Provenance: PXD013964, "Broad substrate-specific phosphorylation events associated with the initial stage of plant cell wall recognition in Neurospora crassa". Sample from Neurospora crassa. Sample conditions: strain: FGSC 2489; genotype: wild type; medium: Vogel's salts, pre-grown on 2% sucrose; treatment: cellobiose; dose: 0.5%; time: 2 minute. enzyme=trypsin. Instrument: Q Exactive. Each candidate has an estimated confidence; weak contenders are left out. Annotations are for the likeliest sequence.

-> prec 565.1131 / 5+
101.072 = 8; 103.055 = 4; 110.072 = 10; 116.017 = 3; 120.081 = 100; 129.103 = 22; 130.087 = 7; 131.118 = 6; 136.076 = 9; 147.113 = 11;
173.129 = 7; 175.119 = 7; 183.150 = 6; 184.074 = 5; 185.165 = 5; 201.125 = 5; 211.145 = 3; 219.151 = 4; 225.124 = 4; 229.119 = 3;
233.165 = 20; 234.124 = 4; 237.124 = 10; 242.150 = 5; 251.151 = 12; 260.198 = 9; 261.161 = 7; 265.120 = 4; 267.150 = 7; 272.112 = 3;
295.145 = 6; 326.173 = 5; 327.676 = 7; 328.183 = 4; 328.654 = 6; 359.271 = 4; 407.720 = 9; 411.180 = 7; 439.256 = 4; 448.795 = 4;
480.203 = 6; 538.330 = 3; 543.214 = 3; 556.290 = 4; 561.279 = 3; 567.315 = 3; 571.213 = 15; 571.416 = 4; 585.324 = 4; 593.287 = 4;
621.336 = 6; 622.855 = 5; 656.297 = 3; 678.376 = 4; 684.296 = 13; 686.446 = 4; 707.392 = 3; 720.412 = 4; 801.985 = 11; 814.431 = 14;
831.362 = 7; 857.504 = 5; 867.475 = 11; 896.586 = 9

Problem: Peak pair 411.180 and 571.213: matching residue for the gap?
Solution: Peak-to-peak difference 160.033; matches cysteine (C) with carbamidomethylation, residue mass 160.031.

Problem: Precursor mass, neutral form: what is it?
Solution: Subtract 1.00728 from the m/z and multiply the result by 5: 2820.529 Da.

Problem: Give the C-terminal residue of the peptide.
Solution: Lysine [K].

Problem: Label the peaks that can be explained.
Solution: 147.11 is y1+ +K; 260.20 is y2+ +L; 571.42 is y5+ +IVV; 686.45 is y6+ +D; 896.59 is y8+ +PI; 448.80 is y8++; 801.99 is y15++; 251.15 is b2+ +IH; 411.18 is b3+ +C[+57.0215]; 571.21 is b4+ +C[+57.0215]; 684.30 is b5+ +L; 831.36 is b6+ +F; 129.10 is y1-H2O+; 130.09 is y1-NH3+; 857.50 is y16-NH3++; 543.21 is a4+; 656.30 is a5+; 173.13 is int SL-CO; 183.15 is int PI-CO; 201.13 is int SL; 211.15 is int PI; 229.12 is int ID; 233.17 is int LF-CO; 242.15 is int IQ; 261.16 is int LF; 267.15 is int FF-CO; 295.15 is int FF; 326.17 is int PID; 439.26 is int PIDI; 101.07 is Imm-Q; 110.07 is Imm-H; 120.08 is Imm-F

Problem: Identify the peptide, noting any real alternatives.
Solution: IHC[+57.0215]C[+57.0215]LFFIQPSGHSLKPIDIVVLK
Estimated confidence: 99%